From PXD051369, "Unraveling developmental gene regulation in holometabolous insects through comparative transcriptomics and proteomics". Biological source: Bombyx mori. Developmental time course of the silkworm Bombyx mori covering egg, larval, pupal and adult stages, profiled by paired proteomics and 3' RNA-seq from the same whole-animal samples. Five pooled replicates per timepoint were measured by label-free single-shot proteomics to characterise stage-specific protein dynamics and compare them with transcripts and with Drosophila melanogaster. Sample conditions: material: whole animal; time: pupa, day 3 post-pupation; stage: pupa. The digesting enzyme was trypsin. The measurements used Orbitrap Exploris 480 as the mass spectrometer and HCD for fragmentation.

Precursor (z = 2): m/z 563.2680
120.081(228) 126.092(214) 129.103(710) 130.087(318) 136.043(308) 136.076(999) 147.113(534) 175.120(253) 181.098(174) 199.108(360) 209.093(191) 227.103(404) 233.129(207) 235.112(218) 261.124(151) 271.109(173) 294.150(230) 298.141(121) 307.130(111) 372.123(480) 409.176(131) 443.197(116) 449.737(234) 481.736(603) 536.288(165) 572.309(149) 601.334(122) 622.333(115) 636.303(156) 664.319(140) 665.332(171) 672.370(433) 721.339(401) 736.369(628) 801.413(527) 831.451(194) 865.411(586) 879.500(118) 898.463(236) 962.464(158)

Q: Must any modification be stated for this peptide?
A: Yes. What should be reported: oxidation on M7.

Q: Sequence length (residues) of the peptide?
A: 9 residues in total.

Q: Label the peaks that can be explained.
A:
- imm(Y), 136.076
- y1, 175.120
- a2, 233.129
- b2, 261.124
- internal PEA, 298.141
- b4-H2O, 443.197
- y8-CH4SO++, 449.737
- y8++, 481.736
- y4, 536.288
- y5-CH4SO, 601.334
- y5, 665.332
- y6-CH4SO, 672.370
- y6, 736.369
- y7-CH4SO, 801.413
- y7, 865.411
- y8-CH4SO, 898.463
- y8, 962.464

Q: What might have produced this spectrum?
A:
1. YPEAELM[Oxidation]TR: very high

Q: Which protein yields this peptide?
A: Glucosidase II subunit alpha (101739156, L8B8U1), residues 637 to 645; the same sequence is also encoded elsewhere (other genes: 1).

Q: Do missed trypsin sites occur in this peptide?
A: None present.

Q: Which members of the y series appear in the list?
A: y1, y4, y5, y6, y7 and y8.

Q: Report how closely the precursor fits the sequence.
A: Expected m/z 563.2659; deviation +3.8 ppm.